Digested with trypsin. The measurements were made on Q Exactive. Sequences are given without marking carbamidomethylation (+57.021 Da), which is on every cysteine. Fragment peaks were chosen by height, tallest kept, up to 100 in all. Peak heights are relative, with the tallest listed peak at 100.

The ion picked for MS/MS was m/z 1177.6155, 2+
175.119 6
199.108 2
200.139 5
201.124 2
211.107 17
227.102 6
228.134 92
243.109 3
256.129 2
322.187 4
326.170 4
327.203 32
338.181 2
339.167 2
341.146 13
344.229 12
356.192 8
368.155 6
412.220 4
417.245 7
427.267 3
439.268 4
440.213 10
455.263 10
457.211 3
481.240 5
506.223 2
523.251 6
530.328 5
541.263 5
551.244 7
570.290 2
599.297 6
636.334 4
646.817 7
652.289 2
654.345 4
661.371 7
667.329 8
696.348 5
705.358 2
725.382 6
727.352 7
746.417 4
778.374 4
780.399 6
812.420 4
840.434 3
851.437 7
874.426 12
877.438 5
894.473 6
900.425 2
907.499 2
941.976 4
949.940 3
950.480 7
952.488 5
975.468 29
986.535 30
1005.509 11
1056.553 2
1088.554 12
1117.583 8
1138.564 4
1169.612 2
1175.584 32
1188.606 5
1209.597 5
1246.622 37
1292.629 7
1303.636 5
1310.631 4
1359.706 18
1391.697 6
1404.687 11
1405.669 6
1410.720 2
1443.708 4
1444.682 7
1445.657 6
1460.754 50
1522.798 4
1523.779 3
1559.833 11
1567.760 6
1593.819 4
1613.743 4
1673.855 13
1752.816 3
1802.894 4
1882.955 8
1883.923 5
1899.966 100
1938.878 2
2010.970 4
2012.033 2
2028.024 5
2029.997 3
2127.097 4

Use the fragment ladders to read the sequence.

The uncharged mass of the precursor at m/z 1177.6155 (2+) is 2353.216 Da.

Reading from the C-terminal end, the y series starts at water plus a proton (19.018):
y1 175.119: +156.101 = R
y2 322.187: +147.068 = F
y4 599.297: +277.110 = a gap consistent with N + Y
y5 727.352: +128.055 = Q
y6 874.426: +147.074 = F
y7 975.468: +101.042 = T
y8 1088.554: +113.086 = L/I
y9 1175.584: +87.030 = S
y10 1246.622: +71.038 = A
y11 1359.706: +113.084 = L/I
y12 1460.754: +101.048 = T
y13 1559.833: +99.079 = V
y ion 1899.966: +340.133 = unidentified residues
y ion 2028.024: +128.058 = Q
y ion 2127.097: +99.073 = V
Going from the last y ion to the whole peptide (MH+): 227.13 = a gap consistent with A + R, or L/I + N, or Q + V

b series read N-terminus first; origin at a proton (1.007):
b2 228.134: +227.127 = a gap consistent with A + R, or L/I + N, or Q + V
b3 327.203: +99.069 = V
b4 455.263: +128.060 = Q
b ion 894.473: +439.210 = unidentified residues

Putting the steps together: [gap 227.127]VQ[gap 340.133]VTLASLTFQ[gap 277.110]FR. This is not a full sequence. Read L as L or I.

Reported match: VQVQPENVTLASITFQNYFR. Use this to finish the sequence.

VQ accounts for the 227.127 gap (calc. 227.127).
PEN accounts for the 340.133 gap (calc. 340.138).
NY accounts for the 277.110 gap (calc. 277.106).
Calculated mass 2353.207 Da; observed 2353.216 Da.

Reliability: 90%
Assigned peaks:
mz,ion
175.119,y1
199.108,PE-CO internal
200.139,a2
201.124,VT internal
211.107,b2-NH3
227.102,PE internal
228.134,b2
243.109,QN internal
322.187,y2
327.203,b3
341.146,PEN internal
356.192,QVQ internal
427.267,a4
440.213,PENV internal
455.263,b4
541.263,PENVT internal
599.297,y4
654.345,PENVTL internal
727.352,y5
778.374,b7-NH3
874.426,y6
877.438,b8-NH3
894.473,b8
941.976,y16-NH3++
950.480,y16++
975.468,y7
1005.509,y17-H2O++
1088.554,y8
1175.584,y9
1246.622,y10
1359.706,y11
1460.754,y12
1559.833,y13
1673.855,y14
1802.894,y15
1882.955,y16-NH3
1899.966,y16
2010.970,y17-NH3
2028.024,y17
2127.097,y18
Probably mixed in: TEHIWLATGEATVLAADGQYTDAMPEVMIGNVK/3 at m/z 1177.91, with b3 368.155, y4 417.245, b4 481.240, y5 530.328, y6 661.371, b6 780.399, b7 851.437, b8 952.488, y9 986.535, y11 1188.606, b11 1209.597, y12 1303.636, b12 1310.631, y13 1404.687, b14 1522.798, y14 1567.760, b15 1593.819